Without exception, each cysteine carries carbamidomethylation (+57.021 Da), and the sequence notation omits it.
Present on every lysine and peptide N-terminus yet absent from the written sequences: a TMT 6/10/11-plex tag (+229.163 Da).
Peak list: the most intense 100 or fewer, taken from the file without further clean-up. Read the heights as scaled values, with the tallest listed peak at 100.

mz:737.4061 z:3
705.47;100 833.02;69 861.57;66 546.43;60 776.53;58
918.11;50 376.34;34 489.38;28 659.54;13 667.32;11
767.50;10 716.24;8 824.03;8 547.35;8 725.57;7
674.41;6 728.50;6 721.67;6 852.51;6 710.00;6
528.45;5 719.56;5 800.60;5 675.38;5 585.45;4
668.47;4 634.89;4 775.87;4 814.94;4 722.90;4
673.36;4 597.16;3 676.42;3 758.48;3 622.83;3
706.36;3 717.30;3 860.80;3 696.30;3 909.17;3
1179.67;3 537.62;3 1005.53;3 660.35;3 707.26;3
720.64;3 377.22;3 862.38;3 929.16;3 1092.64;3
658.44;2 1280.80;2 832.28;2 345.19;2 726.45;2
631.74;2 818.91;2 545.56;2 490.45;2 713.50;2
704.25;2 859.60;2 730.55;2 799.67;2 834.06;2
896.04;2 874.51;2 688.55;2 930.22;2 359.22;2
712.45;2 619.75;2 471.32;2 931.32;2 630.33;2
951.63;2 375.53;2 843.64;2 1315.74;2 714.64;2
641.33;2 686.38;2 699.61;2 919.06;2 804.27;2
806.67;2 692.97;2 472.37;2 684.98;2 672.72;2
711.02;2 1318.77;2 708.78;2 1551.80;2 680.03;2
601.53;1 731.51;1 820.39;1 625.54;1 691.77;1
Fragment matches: {"376.34": "y1", "377.22": "y1+i", "489.38": "y2", "490.45": "y2+i", "528.45": "y3-H2O", "546.43": "y3", "547.35": "y3+i", "585.45": "b3", "659.54": "y4", "660.35": "y4+i", "667.32": "b11-H2O(2+)", "713.50": "y5-NH3", "730.55": "y5", "767.50": "b13-H2O(2+)", "776.53": "b13(2+)", "824.03": "b14-H2O(2+)", "833.02": "b14(2+)", "852.51": "b15-H2O(2+)", "859.60": "y6", "861.57": "b15(2+)", "918.11": "b16(2+)", "1005.53": "b7", "1092.64": "b8", "1179.67": "b9", "1280.80": "b10", "1551.80": "b13"}
Proposed peptide: ELLM[Oxidation]N[Deamidated]GTSSTAEAIGLK
Estimated confidence: high, 95%
Other possibilities: none found
Theoretical neutral mass: 2209.1917 Da
Share of listed intensity explained: 60%
Cleavages seen: 11 of 16
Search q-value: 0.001

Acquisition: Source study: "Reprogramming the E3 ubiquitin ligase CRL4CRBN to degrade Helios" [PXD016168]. The sample under study is from Homo sapiens. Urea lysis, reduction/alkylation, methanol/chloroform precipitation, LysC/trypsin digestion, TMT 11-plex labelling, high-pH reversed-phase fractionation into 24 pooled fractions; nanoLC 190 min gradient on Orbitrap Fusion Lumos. Conditions of this sample: run type: fraction series; strain: Jurkat; material: cells; health: T-cell acute lymphoblastic leukemia cell line; time: 4 hours; tmt channels: vehicle (DMSO) x3, ALV1 1 µM, ALV2 1 µM; fraction: 11. The peptides result from digestion with trypsin. Instrument: Orbitrap Fusion Lumos; fragmentation: CID. MS2 resolution: low (0.5 m/z tolerance).